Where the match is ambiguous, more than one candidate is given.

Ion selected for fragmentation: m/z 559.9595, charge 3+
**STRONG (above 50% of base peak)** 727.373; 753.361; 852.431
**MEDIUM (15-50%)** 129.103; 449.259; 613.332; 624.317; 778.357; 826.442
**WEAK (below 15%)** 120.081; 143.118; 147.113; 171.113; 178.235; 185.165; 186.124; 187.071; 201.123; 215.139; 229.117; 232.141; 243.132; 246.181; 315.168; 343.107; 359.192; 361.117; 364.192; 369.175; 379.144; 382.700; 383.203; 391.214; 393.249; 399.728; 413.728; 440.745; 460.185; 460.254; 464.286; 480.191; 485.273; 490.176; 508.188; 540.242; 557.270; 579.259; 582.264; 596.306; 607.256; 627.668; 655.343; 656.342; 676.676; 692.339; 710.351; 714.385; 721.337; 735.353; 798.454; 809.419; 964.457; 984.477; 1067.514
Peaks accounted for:
mz,ion
120.08,F immonium
129.10,y1-H2O
143.12,a2
147.11,y1
171.11,b2
186.12,int. KG
187.07,int. GE
201.12,int. VE-CO
229.12,int. VE
246.18,y2
315.17,int. KGE
343.11,int. EC[+57.0215]A-H2O
361.12,int. EC[+57.0215]A
364.19,b7(2+)
379.14,int. C[+57.0215]AF
393.25,y3
413.73,b8(2+)
460.19,int. VEC[+57.0215]A
464.29,y4
485.27,b5
508.19,int. EC[+57.0215]AF
596.31,b6-NH3
613.33,b6
624.32,y5
710.35,b7-NH3
727.37,b7
735.35,y6-H2O
753.36,y6
809.42,b8-NH3
826.44,b8
852.43,y7
Possible peptides: {"GLKGEQNVVEC[+57.0215]AFVK": 0.99}
Modifications: carbamidomethylation on C11
Monoisotopic mass: 1676.8556 Da
Precursor error: +0.6 ppm
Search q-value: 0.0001
Taxon: Trichoplusia ni

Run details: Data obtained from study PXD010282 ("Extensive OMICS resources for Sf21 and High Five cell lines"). Organisms in this study: Spodoptera frugiperda and Trichoplusia ni. Sample conditions: strain: High Five; material: cells; extract: tryptic peptides, high pH reversed-phase prefractionated; method: MaxQuant Andromeda peak list, HCD FTMS. Digestion: trypsin. Charge deconvolution was applied to those fragments whose charge was readable.